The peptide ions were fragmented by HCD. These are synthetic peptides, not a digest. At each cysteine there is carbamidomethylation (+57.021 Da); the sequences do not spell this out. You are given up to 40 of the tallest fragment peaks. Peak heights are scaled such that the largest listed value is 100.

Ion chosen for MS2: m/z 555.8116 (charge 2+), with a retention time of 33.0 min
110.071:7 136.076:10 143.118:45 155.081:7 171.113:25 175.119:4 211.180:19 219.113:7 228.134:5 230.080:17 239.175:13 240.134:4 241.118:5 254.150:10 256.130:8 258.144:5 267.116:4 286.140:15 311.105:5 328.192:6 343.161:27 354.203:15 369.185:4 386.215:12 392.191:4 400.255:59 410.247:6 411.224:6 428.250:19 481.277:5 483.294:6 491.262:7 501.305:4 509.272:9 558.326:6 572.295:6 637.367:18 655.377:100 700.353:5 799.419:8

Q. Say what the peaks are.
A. 143.118 is a2+, 155.081 is internal PG, 171.113 is b2+, 254.150 is internal PGV, 256.130 is internal PGT, 258.144 is a3+, 286.140 is b3+, 328.192 is y7++, 343.161 is b4+, 400.255 is y4+, 483.294 is y5-H2O+, 501.305 is y5+, 509.272 is internal PGTPGV, 558.326 is y6+, 637.367 is y7-H2O+, 655.377 is y7+

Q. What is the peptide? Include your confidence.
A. GLDGIPGTPGVK
Reliability: 99%
Could also be: -

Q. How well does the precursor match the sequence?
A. Calculated m/z: 555.8113; error: +0.5 ppm.

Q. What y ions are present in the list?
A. y4, y5, y6 and y7.